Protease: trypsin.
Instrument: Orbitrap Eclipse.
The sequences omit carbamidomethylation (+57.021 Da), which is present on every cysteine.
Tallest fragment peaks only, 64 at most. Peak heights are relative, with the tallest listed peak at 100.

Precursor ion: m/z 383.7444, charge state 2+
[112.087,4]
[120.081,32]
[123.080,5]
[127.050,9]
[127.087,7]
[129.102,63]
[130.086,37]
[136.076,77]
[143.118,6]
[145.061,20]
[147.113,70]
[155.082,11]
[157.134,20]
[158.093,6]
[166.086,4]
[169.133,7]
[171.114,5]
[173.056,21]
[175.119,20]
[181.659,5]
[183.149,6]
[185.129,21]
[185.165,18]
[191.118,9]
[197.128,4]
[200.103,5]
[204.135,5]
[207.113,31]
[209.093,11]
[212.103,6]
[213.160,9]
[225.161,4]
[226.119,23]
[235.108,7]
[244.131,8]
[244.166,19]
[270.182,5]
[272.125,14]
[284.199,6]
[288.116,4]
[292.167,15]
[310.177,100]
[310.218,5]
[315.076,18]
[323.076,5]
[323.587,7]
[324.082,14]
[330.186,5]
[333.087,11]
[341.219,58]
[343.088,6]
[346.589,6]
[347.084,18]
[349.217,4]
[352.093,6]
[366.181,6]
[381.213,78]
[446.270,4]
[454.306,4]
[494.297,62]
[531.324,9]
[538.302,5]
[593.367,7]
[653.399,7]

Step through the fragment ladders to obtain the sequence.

Neutral precursor mass: 765.474 Da, from m/z 383.7444 at charge 2+.

y series from the C-terminal end, starting value H2O + H+ (19.018):
y1 147.113: +128.095 = K
y2 244.166: +97.053 = P
y3 341.219: +97.053 = P
y4 454.306: +113.087 = L/I
y6 653.399: +199.093 = tentatively A + Q, order unknown
From the last y ion up to MH+: 113.08 = L/I

That gives L[gap 199.093]LPPK; these steps do not settle the rest. L is written for L/I.

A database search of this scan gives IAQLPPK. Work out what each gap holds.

199.093 = AQ (calculated 199.096)
Whole peptide: calculated 765.475 Da, measured 765.474.

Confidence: near certain, 99%
Identified fragments: y1-H2O = 129.102; y1-NH3 = 130.086; y1 = 147.113; a2 = 157.134; b2 = 185.129; y2 = 244.166; y3 = 341.219; y4 = 454.306; y6 = 653.399
Looks chimeric with: DGVIAYK/2 at m/z 383.21, with b2 = 173.056; b3 = 272.125; y2 = 310.177; y3 = 381.213; y4 = 494.297; y5 = 593.367